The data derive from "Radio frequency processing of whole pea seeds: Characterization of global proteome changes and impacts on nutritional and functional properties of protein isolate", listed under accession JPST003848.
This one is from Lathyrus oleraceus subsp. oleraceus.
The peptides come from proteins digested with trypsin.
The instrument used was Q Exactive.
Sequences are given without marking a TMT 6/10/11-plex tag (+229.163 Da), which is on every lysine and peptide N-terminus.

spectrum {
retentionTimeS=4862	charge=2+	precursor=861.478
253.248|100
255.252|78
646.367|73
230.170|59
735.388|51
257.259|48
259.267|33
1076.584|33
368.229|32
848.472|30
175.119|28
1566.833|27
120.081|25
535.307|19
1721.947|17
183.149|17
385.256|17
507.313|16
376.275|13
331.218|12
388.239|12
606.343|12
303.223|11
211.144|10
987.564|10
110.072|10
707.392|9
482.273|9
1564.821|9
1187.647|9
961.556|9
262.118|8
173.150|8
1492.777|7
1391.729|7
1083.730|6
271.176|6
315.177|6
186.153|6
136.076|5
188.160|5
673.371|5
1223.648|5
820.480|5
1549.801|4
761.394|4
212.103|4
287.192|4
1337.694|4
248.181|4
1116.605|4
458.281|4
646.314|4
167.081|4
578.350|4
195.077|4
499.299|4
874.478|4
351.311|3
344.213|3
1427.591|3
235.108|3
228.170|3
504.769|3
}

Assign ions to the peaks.
175.119 y1+; 385.256 y3+; 499.299 y4+; 646.367 y5+; 761.394 y6+; 874.478 y7+; 987.564 y8+; 1116.605 y9+; 1187.647 y10+; 1391.729 y12+; 331.218 b1+; 388.239 b2+; 535.307 b3+; 606.343 b4+; 735.388 b5+; 848.472 b6+; 961.556 b7+; 1076.584 b8+; 1223.648 b9+; 1337.694 b10+; 271.176 y2-NH3+; 368.229 y3-NH3+; 482.273 y4-NH3+; 303.223 a1+; 507.313 a3+; 578.350 a4+; 707.392 a5+; 820.480 a6+; 1721.947 parent+; 183.149 int(PI-CO); 211.144 int(PI); 212.103 int(NP); 262.118 int(FN); 120.081 imm F; 230.170 intact tag

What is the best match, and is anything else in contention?
TGFAELIDFNPIR
Conf.: confident, 99%

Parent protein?
Galactokinase (KIW84_040829, A0A9D5AQB7, Pisum sativum), residues 220 to 232 (not unique: other genes encoding it, 1).

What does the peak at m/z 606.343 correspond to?
The signal at m/z 606.343 is annotated b4+: the first 4 residues (TGFA), charge 1+.